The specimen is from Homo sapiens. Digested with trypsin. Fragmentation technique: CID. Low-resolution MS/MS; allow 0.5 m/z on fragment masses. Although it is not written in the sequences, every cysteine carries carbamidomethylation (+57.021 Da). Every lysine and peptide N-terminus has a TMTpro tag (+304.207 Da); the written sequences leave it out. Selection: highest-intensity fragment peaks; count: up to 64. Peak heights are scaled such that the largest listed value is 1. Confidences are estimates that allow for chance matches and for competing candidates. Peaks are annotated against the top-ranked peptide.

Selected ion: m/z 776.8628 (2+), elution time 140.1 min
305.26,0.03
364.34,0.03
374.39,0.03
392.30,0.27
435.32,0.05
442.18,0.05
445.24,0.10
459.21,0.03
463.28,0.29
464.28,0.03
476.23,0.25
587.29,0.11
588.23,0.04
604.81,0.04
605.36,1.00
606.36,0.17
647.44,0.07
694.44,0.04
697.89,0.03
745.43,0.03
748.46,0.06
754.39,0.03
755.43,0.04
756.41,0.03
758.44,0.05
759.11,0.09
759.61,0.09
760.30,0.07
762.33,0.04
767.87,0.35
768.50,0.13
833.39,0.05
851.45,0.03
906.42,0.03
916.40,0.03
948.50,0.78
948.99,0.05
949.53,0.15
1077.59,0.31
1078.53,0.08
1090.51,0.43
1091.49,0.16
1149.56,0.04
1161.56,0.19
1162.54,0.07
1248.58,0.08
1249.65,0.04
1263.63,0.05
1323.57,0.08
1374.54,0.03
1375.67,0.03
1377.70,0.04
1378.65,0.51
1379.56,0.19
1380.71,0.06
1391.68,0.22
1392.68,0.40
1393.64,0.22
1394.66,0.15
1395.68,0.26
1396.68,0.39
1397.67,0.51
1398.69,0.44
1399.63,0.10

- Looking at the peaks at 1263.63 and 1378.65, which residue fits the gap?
  Observed difference: 115.02. Matching residue: aspartate (D). Residue mass: 115.03.

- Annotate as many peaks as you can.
  364.34 -> a(1) | 392.30 -> b(1) | 435.32 -> a(2) | 445.24 -> b(2)-H2O | 459.21 -> y(3)-NH3 | 463.28 -> b(2) | 464.28 -> b(2) isotope | 476.23 -> y(3) | 587.29 -> y(4)-H2O | 605.36 -> y(4) | 606.36 -> y(4) isotope | 647.44 -> b(4) | 748.46 -> a(5) | 758.44 -> b(5)-H2O | 767.87 -> precursor-H2O++ | 833.39 -> b(6) | 906.42 -> y(7) | 948.50 -> b(7) | 1077.59 -> b(8) | 1078.53 -> b(8) isotope | 1090.51 -> y(9) | 1091.49 -> y(9) isotope | 1161.56 -> y(10) | 1162.54 -> y(10) isotope | 1263.63 -> b(9) | 1378.65 -> b(10) | 1379.56 -> b(10) isotope

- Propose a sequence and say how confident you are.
  SAPSEGDEWDR
Confidence: confident, 99%
Alternatives: n/a